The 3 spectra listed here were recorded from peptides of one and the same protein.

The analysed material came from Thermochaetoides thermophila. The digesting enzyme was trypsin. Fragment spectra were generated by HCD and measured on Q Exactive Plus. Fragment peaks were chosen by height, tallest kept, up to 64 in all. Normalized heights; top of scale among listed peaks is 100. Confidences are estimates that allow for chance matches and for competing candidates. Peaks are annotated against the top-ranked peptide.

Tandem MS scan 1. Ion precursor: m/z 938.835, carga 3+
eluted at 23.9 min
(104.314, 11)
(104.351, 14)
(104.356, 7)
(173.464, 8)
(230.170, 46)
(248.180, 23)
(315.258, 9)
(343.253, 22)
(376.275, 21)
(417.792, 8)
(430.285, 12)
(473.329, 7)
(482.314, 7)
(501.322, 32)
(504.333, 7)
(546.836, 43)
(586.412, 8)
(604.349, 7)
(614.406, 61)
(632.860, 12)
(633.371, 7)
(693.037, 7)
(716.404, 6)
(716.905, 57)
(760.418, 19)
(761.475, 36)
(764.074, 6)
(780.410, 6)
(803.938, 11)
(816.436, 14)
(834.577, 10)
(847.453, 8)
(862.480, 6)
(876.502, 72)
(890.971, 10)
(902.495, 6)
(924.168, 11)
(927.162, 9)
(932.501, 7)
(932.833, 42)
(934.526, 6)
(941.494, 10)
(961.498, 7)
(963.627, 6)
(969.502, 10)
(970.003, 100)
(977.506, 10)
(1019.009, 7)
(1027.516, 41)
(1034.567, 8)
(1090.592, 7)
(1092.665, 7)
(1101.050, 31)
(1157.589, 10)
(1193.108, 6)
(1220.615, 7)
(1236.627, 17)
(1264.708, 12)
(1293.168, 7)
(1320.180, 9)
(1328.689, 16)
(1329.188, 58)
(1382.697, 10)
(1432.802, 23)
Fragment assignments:
- 376.275: y1
- 834.577: y3
- 417.792: y3²⁺
- 963.627: y4
- 482.314: y4²⁺
- 1092.665: y5
- 546.836: y5²⁺
- 604.349: y6²⁺
- 1264.708: y7
- 632.860: y7²⁺
- 1432.802: y9
- 716.905: y9²⁺
- 760.418: y10²⁺
- 803.938: y11²⁺
- 847.453: y12²⁺
- 890.971: y13²⁺
- 941.494: y14²⁺
- 970.003: y15²⁺
- 1027.516: y16²⁺
- 1101.050: y17²⁺
- 1157.589: y18²⁺
- 1193.108: y19²⁺
- 1236.627: y20²⁺
- 343.253: b1
- 430.285: b2
- 501.322: b3
- 614.406: b4
- 761.475: b5
- 876.502: b6
- 1034.567: b8
- 1382.697: b12
- 961.498: y15-NH3²⁺
- 1019.009: y16-NH3²⁺
- 315.258: a1
- 473.329: a3
- 586.412: a4
- 932.833: p-H2O³⁺
- 230.170: whole tag
Possible peptides: {"(tmt)-LSAIFN(deam)GTSSSSPAGDEETK(tmt)K(tmt)": 0.99}

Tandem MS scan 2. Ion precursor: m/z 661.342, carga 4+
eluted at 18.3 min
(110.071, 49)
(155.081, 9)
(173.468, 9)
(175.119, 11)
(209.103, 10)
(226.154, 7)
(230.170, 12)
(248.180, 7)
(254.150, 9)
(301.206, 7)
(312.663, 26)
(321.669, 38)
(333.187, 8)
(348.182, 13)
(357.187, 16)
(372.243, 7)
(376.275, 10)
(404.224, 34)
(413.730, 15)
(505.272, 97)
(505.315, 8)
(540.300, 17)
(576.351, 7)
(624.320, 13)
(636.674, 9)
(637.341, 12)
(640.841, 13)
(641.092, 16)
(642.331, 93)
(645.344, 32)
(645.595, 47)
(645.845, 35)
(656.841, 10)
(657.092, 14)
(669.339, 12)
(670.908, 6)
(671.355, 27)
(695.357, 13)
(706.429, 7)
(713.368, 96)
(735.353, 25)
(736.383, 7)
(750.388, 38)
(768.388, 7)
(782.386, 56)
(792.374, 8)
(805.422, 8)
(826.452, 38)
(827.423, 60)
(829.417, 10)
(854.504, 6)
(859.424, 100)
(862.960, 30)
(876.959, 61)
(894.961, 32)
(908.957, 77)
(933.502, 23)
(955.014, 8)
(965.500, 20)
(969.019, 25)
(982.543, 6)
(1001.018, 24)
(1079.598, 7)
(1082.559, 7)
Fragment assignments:
- 175.119: y1
- 333.187: y3
- 404.224: y4
- 505.272: y5
- 642.331: y6
- 321.669: y6²⁺
- 713.368: y7
- 357.187: y7²⁺
- 826.452: y8
- 413.730: y8²⁺
- 982.543: y10
- 1079.598: y11
- 540.300: y11²⁺
- 636.674: y18³⁺
- 301.206: b1
- 372.243: b2
- 735.353: b5
- 792.374: b6
- 669.339: b10²⁺
- 782.386: b12²⁺
- 859.424: b14²⁺
- 908.957: b15²⁺
- 965.500: b16²⁺
- 1001.018: b17²⁺
- 624.320: y6-H2O
- 312.663: y6-H2O²⁺
- 695.357: y7-H2O
- 348.182: y7-H2O²⁺
- 671.355: b5-CH4SO
- 645.344: p-CH4SO⁴⁺
- 656.841: p-H2O⁴⁺
- 657.092: p-NH3⁴⁺
- 155.081: int(PG)
- 209.103: int(AH)
- 254.150: int(PGV)
- 110.071: H immonium
- 230.170: whole tag
- 645.595: p-CH4SO⁴⁺ isotope
- 645.845: p-CH4SO⁴⁺ 2nd isotope
Possible peptides: {"(tmt)-AAM(ox)TN(deam)GIFREPEPGVIAHTAASR": 0.98}

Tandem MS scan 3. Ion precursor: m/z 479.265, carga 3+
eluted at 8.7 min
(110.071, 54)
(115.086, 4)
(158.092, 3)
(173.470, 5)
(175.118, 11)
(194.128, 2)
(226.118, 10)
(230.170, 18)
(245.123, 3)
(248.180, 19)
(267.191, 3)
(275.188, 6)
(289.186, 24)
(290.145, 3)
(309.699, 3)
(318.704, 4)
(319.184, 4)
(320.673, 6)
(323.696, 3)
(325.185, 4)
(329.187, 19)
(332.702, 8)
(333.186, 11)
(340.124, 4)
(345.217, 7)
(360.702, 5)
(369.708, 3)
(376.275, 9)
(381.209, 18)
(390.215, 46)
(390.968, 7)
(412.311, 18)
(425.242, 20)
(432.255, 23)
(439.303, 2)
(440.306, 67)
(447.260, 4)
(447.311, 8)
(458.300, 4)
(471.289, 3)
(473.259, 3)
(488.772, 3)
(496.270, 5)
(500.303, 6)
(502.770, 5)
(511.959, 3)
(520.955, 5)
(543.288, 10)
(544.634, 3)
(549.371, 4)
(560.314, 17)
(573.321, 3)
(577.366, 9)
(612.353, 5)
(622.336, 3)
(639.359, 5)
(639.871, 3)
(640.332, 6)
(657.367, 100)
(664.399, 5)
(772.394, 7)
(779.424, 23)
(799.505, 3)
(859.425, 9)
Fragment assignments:
- 175.118: y1
- 333.186: y3
- 432.255: y4
- 560.314: y5
- 657.367: y6
- 329.187: y6²⁺
- 772.394: y7
- 859.425: y8
- 440.306: b2
- 577.366: b3
- 289.186: b3²⁺
- 664.399: b4
- 332.702: b4²⁺
- 779.424: b5
- 390.215: b5²⁺
- 502.770: b7²⁺
- 158.092: y1-NH3
- 245.123: y2-NH3
- 543.288: y5-NH3
- 639.359: y6-H2O
- 320.673: y6-NH3²⁺
- 323.696: b4-H2O²⁺
- 381.209: b5-H2O²⁺
- 622.336: b10-H2O²⁺
- 412.311: a2
- 549.371: a3
- 473.259: p-H2O³⁺
- 226.118: int(PQ)
- 325.185: int(PQV)
- 340.124: int(HSD)
- 110.071: H immonium
- 230.170: whole tag
Possible peptides: {"(tmt)-PIHSDPQVASR": 0.99}

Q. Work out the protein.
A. O-methyltransferase C-terminal domain-containing protein (CTHT_0014040, G0S1L6, Chaetomium thermophilum).

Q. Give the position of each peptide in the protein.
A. LSAIFNGTSSSSPAGDEETKK (26-46), AAMTNGIFREPEPGVIAHTAASR (208-230), PIHSDPQVASR (376-386).

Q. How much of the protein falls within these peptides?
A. 11% of the protein: 55 of 523 residues.